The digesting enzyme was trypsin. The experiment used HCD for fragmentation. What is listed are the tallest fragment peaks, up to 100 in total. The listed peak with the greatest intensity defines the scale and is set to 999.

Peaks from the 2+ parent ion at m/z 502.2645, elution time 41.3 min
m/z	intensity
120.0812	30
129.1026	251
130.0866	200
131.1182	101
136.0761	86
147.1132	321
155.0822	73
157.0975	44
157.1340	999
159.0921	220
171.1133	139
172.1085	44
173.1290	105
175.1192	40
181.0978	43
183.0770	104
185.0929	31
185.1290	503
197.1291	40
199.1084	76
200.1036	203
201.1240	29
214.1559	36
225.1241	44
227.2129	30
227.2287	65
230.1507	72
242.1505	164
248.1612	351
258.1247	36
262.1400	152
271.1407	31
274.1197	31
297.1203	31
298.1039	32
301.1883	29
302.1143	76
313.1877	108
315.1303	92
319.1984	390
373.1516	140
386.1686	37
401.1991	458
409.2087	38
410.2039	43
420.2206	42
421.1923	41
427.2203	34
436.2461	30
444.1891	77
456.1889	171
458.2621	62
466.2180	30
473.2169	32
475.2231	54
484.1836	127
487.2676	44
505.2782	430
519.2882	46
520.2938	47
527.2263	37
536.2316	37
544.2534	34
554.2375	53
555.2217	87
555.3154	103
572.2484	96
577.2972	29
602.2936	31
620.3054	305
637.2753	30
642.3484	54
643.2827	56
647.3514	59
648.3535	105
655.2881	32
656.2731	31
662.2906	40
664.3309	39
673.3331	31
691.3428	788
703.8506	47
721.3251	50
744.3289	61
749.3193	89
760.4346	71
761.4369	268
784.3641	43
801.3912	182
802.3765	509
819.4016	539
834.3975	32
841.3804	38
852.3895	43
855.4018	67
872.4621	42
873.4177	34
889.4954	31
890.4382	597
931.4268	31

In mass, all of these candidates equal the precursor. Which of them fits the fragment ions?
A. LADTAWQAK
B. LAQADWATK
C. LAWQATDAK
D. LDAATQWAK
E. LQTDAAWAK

Chosen: B (LAQADWATK). b and y ion matches: 6 for A, 11 for B, 5 for C, 2 for D and 3 for E.

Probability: 99%
Peak annotations: 129.1026 = y1-H2O, 130.0866 = y1-NH3, 147.1132 = y1, 157.1340 = a2, 159.0921 = immonium W, 172.1085 = internal AQ-CO, 185.1290 = b2, 200.1036 = internal AQ, 230.1507 = y2-H2O, 248.1612 = y2, 258.1247 = internal WA, 271.1407 = internal AQA, 274.1197 = internal DW-CO, 301.1883 = y3-H2O, 302.1143 = internal DW, 313.1877 = b3, 315.1303 = internal QAD, 319.1984 = y3, 373.1516 = internal ADW, 386.1686 = internal AQAD, 401.1991 = y7-H2O^2+, 410.2039 = y7^2+, 444.1891 = internal ADWA, 487.2676 = y4-H2O, 505.2782 = y4, 602.2936 = y5-H2O, 620.3054 = y5, 673.3331 = y6-H2O, 691.3428 = y6, 801.3912 = y7-H2O, 802.3765 = y7-NH3, 819.4016 = y7, 873.4177 = y8-NH3, 890.4382 = y8